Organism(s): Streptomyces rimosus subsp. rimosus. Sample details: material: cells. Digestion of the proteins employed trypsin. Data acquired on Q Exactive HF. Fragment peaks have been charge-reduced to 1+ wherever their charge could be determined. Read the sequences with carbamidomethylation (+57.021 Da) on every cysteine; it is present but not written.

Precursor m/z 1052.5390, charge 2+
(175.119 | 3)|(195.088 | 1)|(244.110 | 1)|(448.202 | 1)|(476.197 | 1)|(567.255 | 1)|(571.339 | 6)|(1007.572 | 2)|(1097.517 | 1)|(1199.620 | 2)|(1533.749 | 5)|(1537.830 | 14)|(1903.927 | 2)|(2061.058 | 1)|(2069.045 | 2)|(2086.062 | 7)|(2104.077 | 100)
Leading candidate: GHSAVDWSTRPLPEPWLR (fairly high, 90%)
Mods: none
Molecular formula: C96H142N28O26
Precursor error: -0.7 ppm
Explained intensity: 88%
From protein: Ribonuclease D (rnd, A0ABY3YY43)
Protein positions: 166-183
Organism: Streptomyces rimosus
Neutral mass: 2103.063 Da
Order not fixed by the main ion series: G1-H2, S3-D6, W7-R10, P11-E14, P15-L17
Peak labels: 175.119 = y1; 195.088 = b2; 567.255 = b6; 571.339 = y4; 1007.572 = y8; 1097.517 = b10; 1533.749 = b14; 1537.830 = y12; 2104.077 = precursor